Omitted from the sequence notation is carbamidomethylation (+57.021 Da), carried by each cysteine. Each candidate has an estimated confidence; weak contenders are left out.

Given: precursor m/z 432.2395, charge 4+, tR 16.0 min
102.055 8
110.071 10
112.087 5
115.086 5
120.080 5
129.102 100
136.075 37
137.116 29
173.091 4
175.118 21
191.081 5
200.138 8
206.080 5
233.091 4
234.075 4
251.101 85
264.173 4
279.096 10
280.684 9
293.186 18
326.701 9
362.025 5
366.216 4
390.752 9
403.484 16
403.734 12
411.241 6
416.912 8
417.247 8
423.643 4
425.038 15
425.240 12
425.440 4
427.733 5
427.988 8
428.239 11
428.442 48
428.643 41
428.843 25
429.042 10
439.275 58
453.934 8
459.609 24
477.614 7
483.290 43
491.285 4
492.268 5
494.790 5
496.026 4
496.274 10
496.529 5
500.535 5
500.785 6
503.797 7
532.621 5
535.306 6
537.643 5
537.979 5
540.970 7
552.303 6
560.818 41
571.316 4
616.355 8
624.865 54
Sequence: DYAKKNEPKHRLAR
Chance of being right: 90%
Calculated monoisotopic mass: 1724.9434 Da | Error: -8.4 ppm | Matched intensity: 56% | Cleavages seen: 10 of 13 | Source protein: Small ribosomal subunit protein eS24 (RPS24, P62847) | Position in protein: 80-93 | Observed mass: 1724.929 Da
Annotation: {"imm. E": 102.055, "imm. H": 110.071, "imm. R-17": 112.087, "imm. Y": 136.075, "y(1)": 175.118, "int AK": 200.138, "a(2)": 251.101, "b(2)": 279.096, "y(7)^3": 293.186, "y(5)^2": 326.701, "y(6)^2": 390.752, "y(13)^4": 403.484, "y(13)^4 13C": 403.734, "y(10)^3": 416.912, "y(10)^3 13C": 417.247, "p-18^4": 427.733, "p-17^4": 427.988, "p-17^4 13C": 428.239, "y(7)^2": 439.275, "y(11)^3": 459.609, "y(12)^3": 483.290, "y(8)-18^2": 494.790, "y(8)^2": 503.797, "y(13)^3": 537.643, "y(13)^3 13C": 537.979, "y(9)-17^2": 552.303, "y(9)^2": 560.818, "y(10)-17^2": 616.355, "y(10)^2": 624.865}

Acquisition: Material from Homo sapiens was analysed. Sample conditions: material: cell lysate; method: SILAC, Q Exactive; silac pair: MCF-10A vs MCF-7. MS2 fragmentation method: HCD.